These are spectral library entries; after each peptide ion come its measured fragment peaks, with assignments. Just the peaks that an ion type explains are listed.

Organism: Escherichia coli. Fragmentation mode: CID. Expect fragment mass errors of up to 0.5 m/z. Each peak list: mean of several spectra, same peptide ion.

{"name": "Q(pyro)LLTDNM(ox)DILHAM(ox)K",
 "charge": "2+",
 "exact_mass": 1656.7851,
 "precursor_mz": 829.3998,
 "mz": [365.30, 421.40, 502.30, 503.30, 597.30, 610.40, 615.30, 616.30, 661.00, 668.30, 717.50, 728.50, 729.40, 797.60, 843.50, 844.50, 930.50, 1043.40, 1104.50, 1105.50, 1219.60, 1220.40, 1293.60, 1294.60, 1364.80, 1511.70, 1512.80],
 "rel": [5, 2, 12, 3, 3, 4, 12, 4, 10, 3, 6, 9, 5, 100, 4, 3, 4, 3, 6, 3, 4, 3, 8, 4, 5, 3, 3],
 "ion": ["y3", "b4-H2O", "y4", "y4 13C", "y5-H2O", "y10^2+", "y5", "y5 13C", "y11^2+", "b6", "y12^2+", "y6", "y6 13C", "b7-H2O", "y7", "y7 13C", "b8", "b9", "y9", "y9 13C", "y10", "y10 13C", "b11", "b11 13C", "b12", "b13", "b13 13C"]}
Probability correct: 0.99

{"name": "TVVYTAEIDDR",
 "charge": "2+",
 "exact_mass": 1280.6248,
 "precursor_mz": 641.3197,
 "mz": [201.10, 290.20, 300.20, 405.30, 463.20, 518.20, 519.20, 532.40, 541.30, 564.40, 718.30, 719.30, 746.40, 747.40, 819.40, 820.40, 859.40, 877.50, 982.40, 983.40, 992.40, 1063.40, 1081.40, 1082.40, 1107.50],
 "rel": [9, 11, 11, 14, 7, 19, 7, 47, 47, 5, 36, 9, 11, 4, 60, 18, 6, 5, 59, 19, 6, 6, 100, 31, 6],
 "ion": ["b2", "y2", "b3", "y3", "b4", "y4", "y4 13C", "y9-H2O^2+", "y9^2+", "b5", "y6", "y6 13C", "b7-H2O", "b7-H2O 13C", "y7", "y7 13C", "b8-H2O", "b8", "y8", "y8 13C", "b9", "y9-H2O", "y9", "y9 13C", "b10"]}
Probability correct: 0.99

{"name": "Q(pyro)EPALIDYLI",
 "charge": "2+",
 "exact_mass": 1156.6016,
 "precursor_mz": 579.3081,
 "mz": [392.20, 521.90, 522.90, 617.30, 635.10, 749.20, 749.90, 913.00, 917.40, 1026.10],
 "rel": [13, 25, 37, 2, 100, 3, 3, 5, 2, 12],
 "ion": ["b4-NH3", "b5", "y4", "b6-H2O", "b6", "y6", "b7", "b8", "y8", "b9"]}
Probability correct: 0.99

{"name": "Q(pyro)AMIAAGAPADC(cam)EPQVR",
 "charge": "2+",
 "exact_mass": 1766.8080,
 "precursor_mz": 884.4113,
 "mz": [399.30, 427.00, 498.10, 499.30, 500.40, 569.20, 570.30, 626.10, 627.20, 671.30, 697.20, 698.30, 728.00, 793.50, 903.50, 1071.50, 1072.50, 1142.70, 1143.60, 1199.60, 1270.50, 1271.60, 1341.50, 1593.60, 1594.70],
 "rel": [4, 5, 14, 16, 3, 12, 3, 34, 7, 9, 35, 8, 3, 3, 5, 100, 28, 5, 2, 22, 10, 3, 2, 10, 5],
 "ion": ["a4", "b4", "b5", "y4", "y4 13C", "b6", "b6 13C", "b7", "b7 13C", "y13^2+", "b8", "b8 13C", "y14^2+", "y15^2+", "y7", "y9", "y9 13C", "y10", "y10 13C", "y11", "y12", "y12 13C", "y13", "b16", "b16 13C"]}
Probability correct: 0.99

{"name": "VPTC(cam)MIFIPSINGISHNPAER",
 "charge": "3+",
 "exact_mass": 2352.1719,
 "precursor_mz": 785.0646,
 "mz": [472.10, 586.30, 587.30, 589.30, 696.30, 723.30, 752.40, 810.30, 826.60, 849.30, 882.90, 948.30, 962.30, 980.40, 1028.60],
 "rel": [22, 24, 9, 10, 91, 25, 82, 55, 100, 11, 35, 29, 28, 11, 31],
 "ion": ["y4", "y5", "y5 13C", "b5 or y16^3+", "y13^2+", "y6", "y20^3+ or y14^2+", "y7", "y15^2+", "b7", "y16^2+", "y17^2+", "b8 or y9-H2O", "y9", "y18^2+"]}
Probability correct: 0.99